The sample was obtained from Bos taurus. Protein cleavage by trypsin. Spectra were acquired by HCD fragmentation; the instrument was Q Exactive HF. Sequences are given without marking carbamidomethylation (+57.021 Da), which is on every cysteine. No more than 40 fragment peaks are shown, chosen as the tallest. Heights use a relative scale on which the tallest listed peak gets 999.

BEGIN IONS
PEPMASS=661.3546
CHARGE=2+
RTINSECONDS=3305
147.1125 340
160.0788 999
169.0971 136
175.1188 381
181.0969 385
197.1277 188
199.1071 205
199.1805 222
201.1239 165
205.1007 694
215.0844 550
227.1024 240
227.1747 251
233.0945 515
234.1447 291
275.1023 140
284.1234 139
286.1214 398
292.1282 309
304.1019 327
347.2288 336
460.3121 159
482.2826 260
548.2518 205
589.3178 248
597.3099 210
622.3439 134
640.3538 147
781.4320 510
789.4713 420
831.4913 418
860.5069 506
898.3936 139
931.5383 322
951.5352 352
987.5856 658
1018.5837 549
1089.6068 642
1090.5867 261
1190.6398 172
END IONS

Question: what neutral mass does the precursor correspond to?
Mass (neutral) 1320.695 Da, computed as (m/z − 1.00728) × 2.

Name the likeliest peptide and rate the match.
MTASAASELILSK
Match confidence: 99%

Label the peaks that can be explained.
a2 205.1007
y11 1089.6068
b2-H2O 215.0844
y10 1018.5837
b2 233.0945
y8 860.5069
y7 789.4713
b3-H2O 286.1214
y1 147.1125
y3 347.2288
y9 931.5383
y2 234.1447
internal-LI 227.1747
internal-LI-CO 199.1805
internal-LS 201.1239
y4 460.3121

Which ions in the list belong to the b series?
b2.

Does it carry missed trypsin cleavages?
No site was missed.